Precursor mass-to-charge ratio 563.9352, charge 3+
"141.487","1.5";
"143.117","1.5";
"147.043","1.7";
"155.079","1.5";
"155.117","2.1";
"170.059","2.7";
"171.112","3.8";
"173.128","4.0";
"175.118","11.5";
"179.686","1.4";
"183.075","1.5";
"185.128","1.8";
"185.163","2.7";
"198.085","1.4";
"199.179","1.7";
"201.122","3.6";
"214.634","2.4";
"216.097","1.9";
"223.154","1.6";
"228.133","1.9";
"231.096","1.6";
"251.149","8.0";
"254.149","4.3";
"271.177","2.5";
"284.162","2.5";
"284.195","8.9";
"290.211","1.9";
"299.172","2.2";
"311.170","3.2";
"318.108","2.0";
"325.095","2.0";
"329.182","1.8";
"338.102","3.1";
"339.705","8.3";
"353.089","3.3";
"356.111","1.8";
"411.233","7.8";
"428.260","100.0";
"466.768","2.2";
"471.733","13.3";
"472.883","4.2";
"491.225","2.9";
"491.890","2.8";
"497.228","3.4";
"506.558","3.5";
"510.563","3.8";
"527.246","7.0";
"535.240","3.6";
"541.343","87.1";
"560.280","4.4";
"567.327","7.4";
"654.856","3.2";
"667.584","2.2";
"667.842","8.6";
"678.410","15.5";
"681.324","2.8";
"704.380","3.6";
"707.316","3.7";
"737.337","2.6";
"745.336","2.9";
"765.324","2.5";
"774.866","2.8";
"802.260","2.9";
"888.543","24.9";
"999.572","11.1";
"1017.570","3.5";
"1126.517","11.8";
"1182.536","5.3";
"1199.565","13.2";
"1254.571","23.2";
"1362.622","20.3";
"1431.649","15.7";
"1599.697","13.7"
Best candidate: LSQYQEPLHLPGVR plus an iron(III) ion in place of three protons (+52.911 Da), site not determined
Confidence: fairly high
Lower-ranked matches: none
Protein: Propionyl-CoA carboxylase alpha chain, mitochondrial (PCCA, P05165) | Residues: 417-430 | Organism: Homo sapiens
Fragment ions:
175.12	y1
428.26	y4
214.63	y4^2
541.34	y5
271.18	y5^2
678.41	y6
339.71	y6^2
888.54	y8
681.32	y11^2
745.34	y12^2
497.23	y12^3
201.12	b2
329.18	b3
802.26	b6
411.23	y4-NH3
527.25	y9-NH3^2
311.17	b3-H2O
173.13	a2
155.08	int. PG
198.09	int. SQ-H2O
216.10	int. SQ
223.15	int. LH-CO
251.15	int. LH
254.15	int. PGV

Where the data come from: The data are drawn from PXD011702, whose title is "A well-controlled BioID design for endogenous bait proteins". Sampled organism(s): Homo sapiens. Sample details: strain: HCT116; material: cells; treatment: doxorubicin and biotin; dose: doxorubicin 1 µM; biotin 50 µM; time: 24 h; medium: McCoy's 5A with dialyzed FBS; extract: streptavidin enrichment of biotinylated proteins. Cleaved with trypsin. What were the spectra measured on? Q Exactive. Charge deconvolution was applied to those fragments whose charge was readable.